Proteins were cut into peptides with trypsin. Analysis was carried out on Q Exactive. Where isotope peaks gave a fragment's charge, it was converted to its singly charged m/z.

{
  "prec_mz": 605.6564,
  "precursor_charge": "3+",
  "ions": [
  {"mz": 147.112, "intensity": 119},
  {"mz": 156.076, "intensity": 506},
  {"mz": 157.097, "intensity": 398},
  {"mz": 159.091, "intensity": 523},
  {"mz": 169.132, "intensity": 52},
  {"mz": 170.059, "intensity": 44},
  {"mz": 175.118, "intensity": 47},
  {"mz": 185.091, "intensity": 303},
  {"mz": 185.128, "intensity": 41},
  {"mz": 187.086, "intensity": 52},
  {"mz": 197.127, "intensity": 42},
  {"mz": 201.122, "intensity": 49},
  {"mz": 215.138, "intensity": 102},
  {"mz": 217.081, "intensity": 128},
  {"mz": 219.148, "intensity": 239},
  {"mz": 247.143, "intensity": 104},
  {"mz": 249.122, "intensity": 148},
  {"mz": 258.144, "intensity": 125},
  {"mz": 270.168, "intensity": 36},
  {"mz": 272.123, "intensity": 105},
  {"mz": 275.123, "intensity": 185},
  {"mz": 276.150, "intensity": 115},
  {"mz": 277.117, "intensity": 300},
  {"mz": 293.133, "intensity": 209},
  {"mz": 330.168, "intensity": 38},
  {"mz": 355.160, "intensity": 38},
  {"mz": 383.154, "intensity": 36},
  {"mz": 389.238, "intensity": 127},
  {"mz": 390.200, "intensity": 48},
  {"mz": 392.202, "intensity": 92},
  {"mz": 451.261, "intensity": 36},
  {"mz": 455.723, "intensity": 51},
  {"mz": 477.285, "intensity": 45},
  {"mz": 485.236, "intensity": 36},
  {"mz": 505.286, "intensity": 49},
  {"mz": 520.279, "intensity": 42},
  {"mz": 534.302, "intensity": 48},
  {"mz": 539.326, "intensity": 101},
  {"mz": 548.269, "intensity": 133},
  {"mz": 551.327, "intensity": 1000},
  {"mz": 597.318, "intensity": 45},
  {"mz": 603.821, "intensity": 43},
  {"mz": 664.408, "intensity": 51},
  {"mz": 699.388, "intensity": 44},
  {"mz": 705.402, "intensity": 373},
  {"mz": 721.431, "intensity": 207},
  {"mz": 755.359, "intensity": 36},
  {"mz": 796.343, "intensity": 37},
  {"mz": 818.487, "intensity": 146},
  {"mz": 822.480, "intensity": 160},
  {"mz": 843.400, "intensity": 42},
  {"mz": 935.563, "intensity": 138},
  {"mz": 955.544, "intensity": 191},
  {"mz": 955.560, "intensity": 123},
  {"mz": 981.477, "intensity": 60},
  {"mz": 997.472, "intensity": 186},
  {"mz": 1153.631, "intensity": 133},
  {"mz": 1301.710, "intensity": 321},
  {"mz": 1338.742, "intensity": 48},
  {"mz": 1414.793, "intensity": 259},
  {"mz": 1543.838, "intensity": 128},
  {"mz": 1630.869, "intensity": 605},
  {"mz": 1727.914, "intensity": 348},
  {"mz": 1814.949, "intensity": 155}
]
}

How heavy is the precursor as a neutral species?
The value is 1813.947 Da, the product of (m/z − 1.00728) and 3.

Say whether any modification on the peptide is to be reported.
No modification to report.

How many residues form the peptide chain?
The peptide has 16 residues.

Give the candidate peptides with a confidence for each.
SPSELFAQHIVTIVHH
Chance of being right: 0.99
Next best: n/a

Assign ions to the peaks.
1630.869: y(14); 156.076: y(1); 157.097: a(2); 705.402: y(6); 1727.914: y(15); 1301.710: y(11); 185.091: b(2); 1414.793: y(12); 293.133: y(2); 955.544: y(8); 997.472: b(9); 275.123: y(2)-H2O; 1814.949: p; 818.487: y(7); 1543.838: y(13); 217.081: internal SE; 272.123: b(3); 215.138: internal TI; 392.202: y(3); 505.286: y(4); 201.122: internal VT; 390.200: internal ELF; 699.388: y(12)-NH3²⁺; 197.127: internal TI-H2O; 330.168: internal SEL; 383.154: b(4)-H2O; 451.261: internal HIVT

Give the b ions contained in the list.
b2, b3 and b9.

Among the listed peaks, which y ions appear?
y1, y2, y3, y4, y6, y7, y8, y11, y12, y13, y14 and y15.

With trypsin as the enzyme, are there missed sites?
None were missed.

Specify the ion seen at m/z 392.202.
m/z 392.202 is assigned as y(3), that is, the last 3 residues (VHH), charge 1+.